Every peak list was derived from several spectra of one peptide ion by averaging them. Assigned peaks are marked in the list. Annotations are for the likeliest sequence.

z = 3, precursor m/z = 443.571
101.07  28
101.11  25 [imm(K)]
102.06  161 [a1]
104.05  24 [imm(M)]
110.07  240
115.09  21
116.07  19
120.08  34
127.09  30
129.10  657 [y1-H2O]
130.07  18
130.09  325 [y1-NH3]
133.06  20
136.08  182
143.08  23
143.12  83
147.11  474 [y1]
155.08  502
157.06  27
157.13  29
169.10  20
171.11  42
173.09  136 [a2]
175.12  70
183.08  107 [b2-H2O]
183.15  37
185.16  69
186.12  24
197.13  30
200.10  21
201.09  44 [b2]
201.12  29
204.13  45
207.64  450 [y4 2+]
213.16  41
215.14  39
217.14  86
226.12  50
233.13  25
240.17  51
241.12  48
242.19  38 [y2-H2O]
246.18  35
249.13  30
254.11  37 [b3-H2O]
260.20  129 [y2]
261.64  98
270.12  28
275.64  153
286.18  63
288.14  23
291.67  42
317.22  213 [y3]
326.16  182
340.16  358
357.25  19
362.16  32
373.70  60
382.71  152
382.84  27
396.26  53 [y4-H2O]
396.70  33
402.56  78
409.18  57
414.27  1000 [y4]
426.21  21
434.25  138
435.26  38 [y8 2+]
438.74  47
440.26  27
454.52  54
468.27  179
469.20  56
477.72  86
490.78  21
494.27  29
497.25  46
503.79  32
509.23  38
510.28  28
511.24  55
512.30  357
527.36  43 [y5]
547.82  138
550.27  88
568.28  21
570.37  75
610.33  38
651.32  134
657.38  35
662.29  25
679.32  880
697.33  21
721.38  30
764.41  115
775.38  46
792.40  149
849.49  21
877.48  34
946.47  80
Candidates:
1. EAAM[Carbamidomethyl]RGEIPGLK | high, 95%
PTMs: carbamidomethylation on M4; Molecular formula: C56H97N17O18S; Matched intensity: 37%; Cleavages seen: 7 of 11; Taxon: Escherichia coli; Stretches of unproven order: E1-A2, A3-M4, R5-E7

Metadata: Species: Escherichia coli. Ion dissociation was performed by HCD.